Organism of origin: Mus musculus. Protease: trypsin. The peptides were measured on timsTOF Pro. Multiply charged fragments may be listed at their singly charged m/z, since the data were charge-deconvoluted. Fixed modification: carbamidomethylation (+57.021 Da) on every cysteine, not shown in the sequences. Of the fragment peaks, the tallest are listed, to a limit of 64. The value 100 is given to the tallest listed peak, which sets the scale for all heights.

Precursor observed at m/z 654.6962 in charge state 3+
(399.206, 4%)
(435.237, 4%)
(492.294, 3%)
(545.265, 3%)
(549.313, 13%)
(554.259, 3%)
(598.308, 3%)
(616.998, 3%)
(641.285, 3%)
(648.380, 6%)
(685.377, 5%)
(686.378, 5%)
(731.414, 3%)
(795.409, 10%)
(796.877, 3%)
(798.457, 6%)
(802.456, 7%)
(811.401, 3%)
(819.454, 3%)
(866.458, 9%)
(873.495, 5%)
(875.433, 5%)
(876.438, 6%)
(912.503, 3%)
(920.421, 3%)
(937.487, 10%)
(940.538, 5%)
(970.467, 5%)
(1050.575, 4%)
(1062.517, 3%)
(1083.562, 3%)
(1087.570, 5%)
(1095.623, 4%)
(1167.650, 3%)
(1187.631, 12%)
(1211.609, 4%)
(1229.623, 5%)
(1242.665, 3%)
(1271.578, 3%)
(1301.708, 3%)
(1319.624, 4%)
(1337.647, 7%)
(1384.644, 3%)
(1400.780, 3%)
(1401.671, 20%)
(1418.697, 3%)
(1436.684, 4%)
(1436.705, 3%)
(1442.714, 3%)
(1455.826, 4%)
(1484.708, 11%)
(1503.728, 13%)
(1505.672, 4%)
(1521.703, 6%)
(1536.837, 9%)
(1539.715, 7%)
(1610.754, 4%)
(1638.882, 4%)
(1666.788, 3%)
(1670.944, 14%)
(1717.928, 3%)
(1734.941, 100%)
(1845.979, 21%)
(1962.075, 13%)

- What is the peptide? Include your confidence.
  1. VQPTHVIHLAAM(ox)VGGLFR | almost certain, 99%

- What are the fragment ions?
  int(PTHV): 435.237
y4: 492.294
y5: 549.313
y6: 648.380
int(PTHVIH): 685.377
y7-64: 731.414
y7: 795.409
y8-64: 802.456
y15^2: 819.454
y8: 866.458
y9-64: 873.495
b8: 912.503
y9: 937.487
y10: 1050.575
b11: 1167.650
y11: 1187.631
y14: 1536.837
y16-64: 1670.944
y16-17: 1717.928
y16: 1734.941
y17-17: 1845.979
precursor: 1962.075

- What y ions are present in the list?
  y4, y5, y6, y7, y8, y9, y10, y11, y14, y15 and y16.